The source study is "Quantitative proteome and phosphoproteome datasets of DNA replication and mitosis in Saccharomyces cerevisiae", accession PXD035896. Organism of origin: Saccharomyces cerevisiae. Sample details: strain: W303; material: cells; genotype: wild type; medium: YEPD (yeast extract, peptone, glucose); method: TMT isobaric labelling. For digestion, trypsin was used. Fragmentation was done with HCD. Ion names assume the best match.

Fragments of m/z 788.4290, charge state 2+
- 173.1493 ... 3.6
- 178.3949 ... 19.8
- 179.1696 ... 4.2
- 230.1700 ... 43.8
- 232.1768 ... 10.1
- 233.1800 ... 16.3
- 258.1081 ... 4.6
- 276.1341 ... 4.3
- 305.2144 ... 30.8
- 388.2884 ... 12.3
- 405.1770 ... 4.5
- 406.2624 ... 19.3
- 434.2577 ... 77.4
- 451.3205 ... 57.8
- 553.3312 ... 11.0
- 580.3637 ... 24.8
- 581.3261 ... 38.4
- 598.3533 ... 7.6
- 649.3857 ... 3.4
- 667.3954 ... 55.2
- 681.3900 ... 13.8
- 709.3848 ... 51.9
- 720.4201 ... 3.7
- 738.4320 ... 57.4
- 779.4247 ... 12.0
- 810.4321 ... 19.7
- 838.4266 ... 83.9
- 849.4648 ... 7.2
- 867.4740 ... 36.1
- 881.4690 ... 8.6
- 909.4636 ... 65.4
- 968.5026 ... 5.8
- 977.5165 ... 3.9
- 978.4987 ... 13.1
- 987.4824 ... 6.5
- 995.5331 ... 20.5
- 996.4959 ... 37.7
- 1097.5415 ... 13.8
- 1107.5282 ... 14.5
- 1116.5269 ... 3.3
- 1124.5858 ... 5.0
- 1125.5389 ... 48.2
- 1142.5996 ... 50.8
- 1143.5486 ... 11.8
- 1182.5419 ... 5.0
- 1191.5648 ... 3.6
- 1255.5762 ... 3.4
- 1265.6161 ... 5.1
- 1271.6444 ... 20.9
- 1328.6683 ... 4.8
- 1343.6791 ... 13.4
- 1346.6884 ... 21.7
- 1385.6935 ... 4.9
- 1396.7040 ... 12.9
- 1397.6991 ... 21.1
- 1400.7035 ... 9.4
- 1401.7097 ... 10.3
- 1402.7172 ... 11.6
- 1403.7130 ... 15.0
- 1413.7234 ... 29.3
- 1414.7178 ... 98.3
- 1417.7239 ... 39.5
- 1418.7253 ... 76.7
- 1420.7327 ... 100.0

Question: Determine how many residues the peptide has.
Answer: 8 residues.

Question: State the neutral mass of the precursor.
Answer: Applying (m/z − 1.00728) × 2 yields 1574.843 Da.

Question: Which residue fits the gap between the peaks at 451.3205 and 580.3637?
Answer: Spacing 129.0432 -> glutamate (E), residue mass 129.0426.

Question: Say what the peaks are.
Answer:
451.3205,y1 +K(+304.21)
580.3637,y2 +E
667.3954,y3 +S
738.4320,y4 +A
867.4740,y5 +E
995.5331,y6 +Q
1142.5996,y7 +F
434.2577,b1 +(+304.21)-E
581.3261,b2 +F
709.3848,b3 +Q
838.4266,b4 +E
909.4636,b5 +A
996.4959,b6 +S
1125.5389,b7 +E
649.3857,y3-H2O
720.4201,y4-H2O
849.4648,y5-H2O
977.5165,y6-H2O
1124.5858,y7-H2O
1107.5282,b7-H2O
406.2624,a1
553.3312,a2
681.3900,a3
810.4321,a4
881.4690,a5
968.5026,a6
1097.5415,a7
779.4247,precursor-H2O 2+
258.1081,int QE
276.1341,int FQ
405.1770,int FQE
305.2144,whole tag

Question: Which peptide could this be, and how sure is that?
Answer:
1. (+304.21)-EFQEASEK(+304.21) (prob. 0.99)

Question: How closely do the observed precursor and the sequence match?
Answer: With a calculated m/z of 788.4291, the error comes to -0.2 ppm.